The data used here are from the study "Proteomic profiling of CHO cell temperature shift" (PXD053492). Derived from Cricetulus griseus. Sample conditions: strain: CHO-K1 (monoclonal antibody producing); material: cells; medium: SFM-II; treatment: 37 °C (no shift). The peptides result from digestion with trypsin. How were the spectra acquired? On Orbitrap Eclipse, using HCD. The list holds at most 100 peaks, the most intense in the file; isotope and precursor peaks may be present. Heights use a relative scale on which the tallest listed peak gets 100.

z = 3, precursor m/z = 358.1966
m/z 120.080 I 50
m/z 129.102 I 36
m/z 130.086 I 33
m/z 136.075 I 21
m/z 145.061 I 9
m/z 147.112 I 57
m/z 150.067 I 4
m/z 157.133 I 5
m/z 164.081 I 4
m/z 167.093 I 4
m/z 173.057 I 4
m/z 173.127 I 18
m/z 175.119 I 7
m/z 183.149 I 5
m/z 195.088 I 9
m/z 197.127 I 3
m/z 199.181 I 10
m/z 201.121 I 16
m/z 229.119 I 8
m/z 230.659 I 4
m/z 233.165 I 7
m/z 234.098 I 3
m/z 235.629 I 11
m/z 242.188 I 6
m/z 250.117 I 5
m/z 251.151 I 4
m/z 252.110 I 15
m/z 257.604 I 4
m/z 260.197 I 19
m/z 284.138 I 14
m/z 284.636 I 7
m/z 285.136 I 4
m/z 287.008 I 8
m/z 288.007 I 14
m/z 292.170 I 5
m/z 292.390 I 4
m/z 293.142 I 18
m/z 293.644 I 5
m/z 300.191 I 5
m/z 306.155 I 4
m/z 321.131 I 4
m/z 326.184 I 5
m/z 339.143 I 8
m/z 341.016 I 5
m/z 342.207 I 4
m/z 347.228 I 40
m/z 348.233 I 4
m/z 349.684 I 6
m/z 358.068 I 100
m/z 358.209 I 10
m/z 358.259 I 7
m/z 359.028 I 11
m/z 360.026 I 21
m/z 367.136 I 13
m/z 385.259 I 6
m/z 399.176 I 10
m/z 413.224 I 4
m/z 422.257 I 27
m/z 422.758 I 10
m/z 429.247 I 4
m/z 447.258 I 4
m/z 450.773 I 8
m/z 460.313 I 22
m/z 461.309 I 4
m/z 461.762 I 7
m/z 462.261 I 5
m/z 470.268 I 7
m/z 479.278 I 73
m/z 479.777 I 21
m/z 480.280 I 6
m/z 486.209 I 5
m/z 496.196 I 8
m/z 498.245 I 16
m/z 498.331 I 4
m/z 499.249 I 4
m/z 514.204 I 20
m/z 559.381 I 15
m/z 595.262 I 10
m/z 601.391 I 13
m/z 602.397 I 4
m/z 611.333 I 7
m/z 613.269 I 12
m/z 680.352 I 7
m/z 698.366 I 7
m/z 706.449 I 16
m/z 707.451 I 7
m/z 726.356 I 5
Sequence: (pyro)-QGTM(ox)PVSLLK [0.70]; or something unlisted [0.30]
Neutral mass: 1071.568 Da
Peak identities:
* 147.112 = y1
* 260.197 = y2
* 460.313 = y4
* 230.659 = y4++
* 559.381 = y5
* 514.204 = b5
* 613.269 = b6
* 129.102 = y1-H2O
* 130.086 = y1-NH3
* 242.188 = y2-H2O
* 595.262 = b6-H2O
* 300.191 = internal-VSL